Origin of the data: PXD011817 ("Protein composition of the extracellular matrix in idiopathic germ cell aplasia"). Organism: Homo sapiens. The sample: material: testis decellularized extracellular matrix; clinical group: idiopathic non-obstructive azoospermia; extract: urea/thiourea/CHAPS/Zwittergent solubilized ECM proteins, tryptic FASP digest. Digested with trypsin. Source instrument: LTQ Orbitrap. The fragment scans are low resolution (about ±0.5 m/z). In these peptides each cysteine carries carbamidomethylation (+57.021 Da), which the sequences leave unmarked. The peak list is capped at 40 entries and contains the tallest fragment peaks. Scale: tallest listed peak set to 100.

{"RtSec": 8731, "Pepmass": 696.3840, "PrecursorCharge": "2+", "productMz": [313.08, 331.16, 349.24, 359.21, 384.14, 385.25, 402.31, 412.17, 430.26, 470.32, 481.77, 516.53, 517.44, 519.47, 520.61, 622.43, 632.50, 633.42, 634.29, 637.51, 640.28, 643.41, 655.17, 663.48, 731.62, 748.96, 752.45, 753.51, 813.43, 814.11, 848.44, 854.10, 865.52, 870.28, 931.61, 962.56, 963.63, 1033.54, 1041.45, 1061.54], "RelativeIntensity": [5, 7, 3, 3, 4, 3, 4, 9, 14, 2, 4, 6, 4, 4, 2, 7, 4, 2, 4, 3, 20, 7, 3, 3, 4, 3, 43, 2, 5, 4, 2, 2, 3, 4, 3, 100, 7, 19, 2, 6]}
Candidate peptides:
* GSDVAPLPPNLPSK - 0.90
Formula: C62H102N16O20
Bonds covered: 5 of 13
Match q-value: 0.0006
From protein: Acrosomal protein KIAA1210 (KIAA1210, Q9ULL0)
Measured neutral mass: 1390.753 Da
Marked peaks:
- y3-H2O, 313.08
- b4, 359.21
- b5-H2O, 412.17
- b5, 430.26
- y9^2, 481.77
- b7-H2O, 622.43
- b7, 640.28
- y7, 752.45
- y7+i, 753.51
- y8-NH3, 848.44
- y8, 865.52
- y9, 962.56
- y9+i, 963.63
- y10, 1033.54
- b11, 1061.54